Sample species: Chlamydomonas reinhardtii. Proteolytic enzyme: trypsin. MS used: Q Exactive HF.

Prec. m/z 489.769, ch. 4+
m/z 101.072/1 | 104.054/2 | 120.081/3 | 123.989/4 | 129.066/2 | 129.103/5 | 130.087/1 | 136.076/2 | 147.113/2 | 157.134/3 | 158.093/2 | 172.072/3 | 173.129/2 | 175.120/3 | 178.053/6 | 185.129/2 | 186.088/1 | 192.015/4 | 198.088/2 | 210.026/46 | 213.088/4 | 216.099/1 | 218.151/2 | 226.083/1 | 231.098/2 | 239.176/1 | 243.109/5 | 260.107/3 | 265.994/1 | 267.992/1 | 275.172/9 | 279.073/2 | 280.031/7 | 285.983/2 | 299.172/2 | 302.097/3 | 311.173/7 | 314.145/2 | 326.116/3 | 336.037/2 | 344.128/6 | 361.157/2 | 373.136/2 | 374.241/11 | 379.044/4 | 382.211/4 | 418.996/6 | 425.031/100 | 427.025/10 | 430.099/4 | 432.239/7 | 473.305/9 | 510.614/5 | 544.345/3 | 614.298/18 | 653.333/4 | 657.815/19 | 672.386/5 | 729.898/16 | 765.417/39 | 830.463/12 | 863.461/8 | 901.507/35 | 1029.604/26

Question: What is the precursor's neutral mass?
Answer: It is 1955.047 Da, since (m/z − 1.00728) × 4 gives that value.

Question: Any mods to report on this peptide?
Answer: No modifications to list.

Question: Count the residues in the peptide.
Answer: Its length is 21 residues.

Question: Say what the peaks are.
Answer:
101.072 → a2
129.066 → b2
129.103 → y1-18
130.087 → y1-17
147.113 → y1
218.151 → y2
226.083 → b3-17
243.109 → b3
275.172 → y3
299.172 → internal NAL
302.097 → internal ADD
314.145 → b4
373.136 → internal ADDA
374.241 → y4
473.305 → y5
510.614 → y16^3
544.345 → y6
672.386 → y14^2
729.898 → y15^2
765.417 → y16^2
830.463 → y9
901.507 → y10
1029.604 → y11

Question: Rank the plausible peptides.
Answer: AGNALADDAKKAANTAVVGAK [very strong]